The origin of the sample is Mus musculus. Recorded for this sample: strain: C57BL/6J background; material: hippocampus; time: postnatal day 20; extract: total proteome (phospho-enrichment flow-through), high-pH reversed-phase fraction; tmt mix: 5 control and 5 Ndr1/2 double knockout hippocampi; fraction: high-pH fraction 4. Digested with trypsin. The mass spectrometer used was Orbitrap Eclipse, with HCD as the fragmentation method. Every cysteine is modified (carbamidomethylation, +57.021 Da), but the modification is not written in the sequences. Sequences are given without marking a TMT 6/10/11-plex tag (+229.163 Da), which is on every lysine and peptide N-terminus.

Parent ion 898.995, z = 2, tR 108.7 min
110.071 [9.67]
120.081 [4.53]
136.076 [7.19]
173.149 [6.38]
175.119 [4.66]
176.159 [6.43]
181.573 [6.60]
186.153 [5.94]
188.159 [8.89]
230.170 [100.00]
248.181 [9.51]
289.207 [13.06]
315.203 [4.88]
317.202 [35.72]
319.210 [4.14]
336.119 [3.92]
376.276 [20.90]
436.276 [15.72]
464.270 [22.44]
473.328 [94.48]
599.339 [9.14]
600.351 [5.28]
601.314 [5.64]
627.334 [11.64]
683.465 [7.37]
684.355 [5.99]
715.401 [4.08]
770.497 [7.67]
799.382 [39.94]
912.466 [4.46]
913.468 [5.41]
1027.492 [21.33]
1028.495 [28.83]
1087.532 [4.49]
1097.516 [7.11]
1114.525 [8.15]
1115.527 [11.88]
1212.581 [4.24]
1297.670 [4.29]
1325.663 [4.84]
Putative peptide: SFYGDLDSPLPK
Probability: 99%
Mods: only the fixed ones; Formula: C78[13C]8H131N15[15N]2O24; Calculated mass: 1795.9762 Da; Matched intensity: 74%; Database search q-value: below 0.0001; Protein match: Microtubule cross-linking factor 3 (Mtcl3, Q6NZL0); Residues: 560-571; Measured neutral mass: 1795.975 Da
Fragment matches: 120.081: immonium F; 136.076: immonium Y; 230.170: tag ion; 289.207: a1; 317.202: b1; 336.119: YGD internal; 376.276: y1; 436.276: a2; 464.270: b2; 473.328: y2; 599.339: a3; 627.334: b3; 683.465: y4; 684.355: b4; 770.497: y5; 799.382: b5; 912.466: b6; 1027.492: b7; 1114.525: b8